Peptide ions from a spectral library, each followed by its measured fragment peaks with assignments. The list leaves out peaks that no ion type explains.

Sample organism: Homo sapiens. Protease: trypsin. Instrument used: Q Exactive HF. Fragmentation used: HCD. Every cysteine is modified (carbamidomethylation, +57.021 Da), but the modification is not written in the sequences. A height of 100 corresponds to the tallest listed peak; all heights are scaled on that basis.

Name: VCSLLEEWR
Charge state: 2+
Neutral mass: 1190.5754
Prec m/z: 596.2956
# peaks
133.044; 8 [Imm-C(cam)] | 175.119; 38 [y1] | 260.108; 15 [b2] | 344.171; 9 [y2-17] | 361.199; 19 [y2]
490.240; 10 [y3] | 619.286; 18 [y4] | 732.369; 41 [y5] | 845.449; 15 [y6] | 932.484; 100 [y7]
1092.510; 13 [y8]
$$$$
Match probability: 99%

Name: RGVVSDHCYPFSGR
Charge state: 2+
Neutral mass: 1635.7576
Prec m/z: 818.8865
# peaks
110.072; 7 [Imm-H] | 112.087; 6 [Imm-R-17] | 157.108; 14 [y1-18] | 175.119; 26 [y1] | 197.104; 7 [b2-17]
232.141; 4 [y2] | 302.147; 4 [y3-17] | 332.160; 4 [internal PFS] | 456.212; 7 [b8^2] | 537.746; 11 [b9^2]
546.268; 12 [y5-17] | 563.293; 11 [y5] | 597.300; 14 [b6-17] | 614.326; 100 [b6] | 734.355; 6 [b7-17]
740.839; 4 [y13^2] | 751.385; 5 [b7] | 809.881; 20 [p-18^2] | 810.375; 70 [p-17^2] | 886.392; 4 [y7]
1005.450; 4 [y8-18] | 1023.448; 87 [y8] | 1046.484; 11 [a9] | 1074.474; 5 [b9] | 1225.516; 5 [y10]
1480.655; 6 [y13]
$$$$
Match probability: 99%

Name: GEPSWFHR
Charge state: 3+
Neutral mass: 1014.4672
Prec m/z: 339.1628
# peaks
102.056; 62 [Imm-E] | 110.072; 45 [Imm-H] | 120.081; 71 [Imm-F] | 157.097; 38 [internal PS-28] | 158.092; 5 [y1-17]
159.076; 100 [a2] | 159.092; 44 [Imm-W] | 175.119; 74 [y1] | 185.092; 20 [internal PS] | 187.072; 43 [b2]
246.124; 24 [internal SW-28] | 274.118; 13 [internal SW] | 277.141; 7 [y6^3] | 285.135; 15 [internal FH] | 295.152; 7 [y2-17]
312.178; 34 [y2] | 314.654; 5 [y4-17^2] | 415.210; 4 [y6^2] | 442.219; 5 [y3-17] | 459.246; 60 [y3]
645.327; 38 [y4] | 714.347; 6 [y5-18] | 715.330; 4 [y5-17] | 732.358; 87 [y5]
$$$$
Match probability: 99%

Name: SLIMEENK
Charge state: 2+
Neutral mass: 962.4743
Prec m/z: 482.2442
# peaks
102.055; 2 [Imm-E] | 129.103; 22 [y1-18] | 130.086; 7 [y1-17] | 147.113; 11 [y1] | 173.129; 100 [a2]
201.124; 31 [b2] | 244.129; 6 [y2-17] | 259.093; 2 [internal EE] | 261.091; 7 [internal ME] | 261.156; 17 [y2]
314.208; 2 [b3] | 372.188; 8 [y3-18] | 390.133; 5 [internal MEE] | 390.199; 6 [y3] | 501.231; 7 [y4-18]
519.240; 10 [y4] | 650.282; 29 [y5] | 763.367; 20 [y6]
$$$$
Match probability: 99%

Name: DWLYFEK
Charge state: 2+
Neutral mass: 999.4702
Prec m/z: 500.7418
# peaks
102.056; 6 [Imm-E] | 120.081; 22 [Imm-F] | 129.102; 22 [y1-18] | 130.086; 14 [y1-17] | 136.076; 18 [Imm-Y]
147.113; 27 [y1] | 159.092; 13 [Imm-W] | 249.124; 6 [internal FE-28] | 249.160; 19 [internal LY-28] | 258.145; 34 [y2-18]
274.118; 100 [a2] | 276.156; 28 [y2] | 277.118; 15 [internal FE] | 277.155; 27 [internal LY] | 283.144; 17 [internal YF-28]
284.103; 24 [b2-18] | 302.113; 35 [b2] | 311.139; 11 [internal YF] | 415.201; 2 [b3] | 423.224; 31 [y3]
440.181; 3 [internal YFE] | 586.288; 30 [y4] | 681.364; 2 [y5-18] | 699.371; 28 [y5]
$$$$
Match probability: 98%

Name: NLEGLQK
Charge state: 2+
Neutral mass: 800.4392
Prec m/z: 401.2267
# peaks
101.071; 17 [Imm-Q] | 102.055; 12 [Imm-E] | 129.102; 32 [y1-18] | 130.086; 14 [y1-17] | 143.118; 8 [internal GL-28]
147.113; 21 [y1] | 171.113; 7 [internal GL] | 187.071; 9 [internal EG] | 200.139; 100 [a2] | 211.108; 14 [b2-17]
215.139; 6 [internal LE-28] | 228.134; 13 [b2] | 242.150; 8 [internal LQ] | 243.134; 5 [internal LE] | 257.161; 16 [y2-18]
258.145; 35 [y2-17] | 275.171; 19 [y2] | 282.145; 10 [internal LEG-18] | 299.171; 11 [internal GLQ] | 300.156; 8 [internal LEG]
388.256; 5 [y3] | 428.214; 4 [internal EGLQ] | 428.250; 4 [y4-17] | 445.277; 45 [y4] | 556.309; 26 [y5-18]
574.320; 47 [y5] | 687.404; 8 [y6]
$$$$
Match probability: 99%